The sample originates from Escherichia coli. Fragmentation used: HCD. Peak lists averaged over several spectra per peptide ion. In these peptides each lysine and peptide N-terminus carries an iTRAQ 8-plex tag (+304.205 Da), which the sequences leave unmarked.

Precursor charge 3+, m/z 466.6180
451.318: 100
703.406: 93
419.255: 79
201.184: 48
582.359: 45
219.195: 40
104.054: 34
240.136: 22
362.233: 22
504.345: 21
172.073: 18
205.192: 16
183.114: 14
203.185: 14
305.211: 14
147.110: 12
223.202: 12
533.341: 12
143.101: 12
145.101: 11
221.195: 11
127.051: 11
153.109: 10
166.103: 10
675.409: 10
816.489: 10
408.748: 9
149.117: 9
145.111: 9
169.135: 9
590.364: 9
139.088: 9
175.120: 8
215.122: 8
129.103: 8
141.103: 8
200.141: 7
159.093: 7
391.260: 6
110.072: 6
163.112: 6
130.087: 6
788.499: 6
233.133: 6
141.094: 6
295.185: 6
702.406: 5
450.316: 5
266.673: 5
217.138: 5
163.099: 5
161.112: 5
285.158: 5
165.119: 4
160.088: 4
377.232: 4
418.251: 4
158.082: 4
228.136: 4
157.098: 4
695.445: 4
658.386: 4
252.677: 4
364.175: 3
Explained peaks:
mz,ion
451.318,y1+
582.359,y2+
695.445,y3+
362.233,b1+
419.255,b2+
703.406,b5+
816.489,b6+
391.260,a2+
504.345,a3+
675.409,a5+
788.499,a6+
172.073,int GN
200.141,int NL-CO
228.136,int NL
285.158,int LGN
104.054,immonium M
305.211,whole tag
Hits:
- GGLGNLMK 0.99
PTMs: only the fixed ones
Calculated monoisotopic mass: 1396.8322 Da
Share of listed intensity explained: 51%
Bonds covered: 5 of 7
From protein: Nucleoid-associated protein YbaB (ybaB, P0A8B5)
Organism: Escherichia coli